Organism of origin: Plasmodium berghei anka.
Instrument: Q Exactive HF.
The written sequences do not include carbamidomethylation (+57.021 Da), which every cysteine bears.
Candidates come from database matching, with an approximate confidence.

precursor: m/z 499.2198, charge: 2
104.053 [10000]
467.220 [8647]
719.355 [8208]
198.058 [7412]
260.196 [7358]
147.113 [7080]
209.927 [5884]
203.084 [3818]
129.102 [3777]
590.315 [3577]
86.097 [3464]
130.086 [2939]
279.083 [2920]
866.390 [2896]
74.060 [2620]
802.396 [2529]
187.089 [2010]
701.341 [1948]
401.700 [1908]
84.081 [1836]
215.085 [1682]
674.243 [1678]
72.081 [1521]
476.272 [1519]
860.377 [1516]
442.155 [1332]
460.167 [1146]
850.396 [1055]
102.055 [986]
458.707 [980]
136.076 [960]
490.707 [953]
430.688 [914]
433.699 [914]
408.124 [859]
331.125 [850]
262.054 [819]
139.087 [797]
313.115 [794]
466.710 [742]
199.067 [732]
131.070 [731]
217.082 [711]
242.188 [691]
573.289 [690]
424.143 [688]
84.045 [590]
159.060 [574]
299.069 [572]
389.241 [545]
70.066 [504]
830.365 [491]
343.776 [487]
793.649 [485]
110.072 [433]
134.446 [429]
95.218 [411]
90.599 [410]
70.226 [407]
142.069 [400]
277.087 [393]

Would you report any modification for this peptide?
Yes, report oxidation on M2.

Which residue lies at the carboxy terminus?
K, that is, lysine.

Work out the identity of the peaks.
147.113 is y1; 260.196 is y2; 389.241 is y3; 476.272 is y4; 590.315 is y5; 719.355 is y6; 866.390 is y7; 433.699 is y7^2+; 279.083 is b2; 408.124 is b3; 129.102 is y1-H2O; 130.086 is y1-NH3; 242.188 is y2-H2O; 573.289 is y5-NH3; 701.341 is y6-H2O; 802.396 is y7-CH4SO; 401.700 is y7-CH4SO^2+; 215.085 is b2-CH4SO; 674.243 is b6-CH4SO; 467.220 is precursor-CH4SO^2+; 490.707 is precursor-NH3^2+; 199.067 is SE-H2O internal; 217.082 is SE internal; 277.087 is M[Oxidation]E internal; 313.115 is ENS-H2O internal; 331.125 is ENS internal; 460.167 is ENSE internal; 84.045 is immonium E-H2O; 84.081 is immonium K-NH3; 86.097 is immonium L/I; 102.055 is immonium E; 104.053 is immonium M

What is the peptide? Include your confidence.
MM[Oxidation]ENSEIK, 0.85; M[Oxidation]MENSEIK, 0.15

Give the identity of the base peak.
It is immonium M at m/z 104.053: the immonium ion of methionine.